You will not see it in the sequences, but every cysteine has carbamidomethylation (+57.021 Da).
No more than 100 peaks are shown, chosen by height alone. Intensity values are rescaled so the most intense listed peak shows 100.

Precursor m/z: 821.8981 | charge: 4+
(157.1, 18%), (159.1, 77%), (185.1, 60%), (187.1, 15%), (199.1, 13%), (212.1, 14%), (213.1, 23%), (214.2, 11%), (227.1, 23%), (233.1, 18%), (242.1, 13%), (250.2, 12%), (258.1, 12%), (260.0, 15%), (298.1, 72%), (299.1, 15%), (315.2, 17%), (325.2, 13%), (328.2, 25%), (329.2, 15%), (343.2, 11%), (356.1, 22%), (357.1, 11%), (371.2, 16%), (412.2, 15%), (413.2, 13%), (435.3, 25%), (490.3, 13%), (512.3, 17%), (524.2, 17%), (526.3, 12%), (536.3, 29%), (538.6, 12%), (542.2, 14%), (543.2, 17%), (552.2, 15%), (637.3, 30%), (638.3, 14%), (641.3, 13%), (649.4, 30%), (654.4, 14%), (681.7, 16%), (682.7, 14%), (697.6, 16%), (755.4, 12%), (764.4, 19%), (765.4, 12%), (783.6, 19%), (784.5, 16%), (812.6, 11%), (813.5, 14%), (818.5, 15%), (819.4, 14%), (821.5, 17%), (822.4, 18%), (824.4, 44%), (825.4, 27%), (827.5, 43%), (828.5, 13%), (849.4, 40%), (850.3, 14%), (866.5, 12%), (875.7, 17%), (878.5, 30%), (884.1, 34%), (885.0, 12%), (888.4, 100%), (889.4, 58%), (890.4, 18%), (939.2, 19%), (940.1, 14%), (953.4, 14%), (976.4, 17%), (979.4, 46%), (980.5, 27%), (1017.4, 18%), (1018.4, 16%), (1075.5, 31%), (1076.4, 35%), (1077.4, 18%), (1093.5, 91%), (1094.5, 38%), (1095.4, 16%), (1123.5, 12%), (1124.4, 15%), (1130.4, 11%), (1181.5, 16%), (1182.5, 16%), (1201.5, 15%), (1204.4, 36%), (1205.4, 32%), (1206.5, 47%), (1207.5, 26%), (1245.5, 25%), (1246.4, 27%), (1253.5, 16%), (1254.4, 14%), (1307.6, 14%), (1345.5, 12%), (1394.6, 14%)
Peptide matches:
#1 IK(+8)EEEPDPEEWQLSGDSTLNTNDLTHLR(+10), 99%
Mods: a heavy SILAC label on K2 and a heavy SILAC label on R28
Intensity explained: 47%
Bond coverage: 19 of 27
Protein match: Transcription factor Sp3 (SP3, Q02447)
Position in protein: 550-577
Species: Homo sapiens
Observed mass: 3283.563 Da
Residues the ladder does not order: I1-K2, P6-D7, P8-E9, E10-Q12, S14-G15
Interpreted peaks: 185.1 [y1]; 298.1 [y2]; 435.3 [y3]; 536.3 [y4]; 649.4 [y5]; 325.2 [y5^2]; 764.4 [y6]; 878.5 [y7]; 979.4 [y8]; 1093.5 [y9]; 1206.5 [y10]; 1307.6 [y11]; 1394.6 [y12]; 755.4 [y13^2]; 827.5 [y15^2]; 884.1 [y16^2]; 250.2 [b2]; 637.3 [b5]; 849.4 [b7]; 1075.5 [b9]; 888.4 [b15^2]; 233.1 [b2-NH3]; 1204.4 [b10 or b21^2]; 159.1 [imm(W)]; 638.3 [b5 iso1]; 765.4 [y6 iso1]; 850.3 [b7 iso1]; 980.5 [y8 iso1]; 1094.5 [y9 iso1]; 1207.5 [y10 iso1]

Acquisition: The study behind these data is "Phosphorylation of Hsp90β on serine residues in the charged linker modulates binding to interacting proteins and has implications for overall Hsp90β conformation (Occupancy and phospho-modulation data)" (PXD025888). Species sampled: Homo sapiens. Instrument | Orbitrap Fusion. MS2 resolution: low (0.5 m/z tolerance).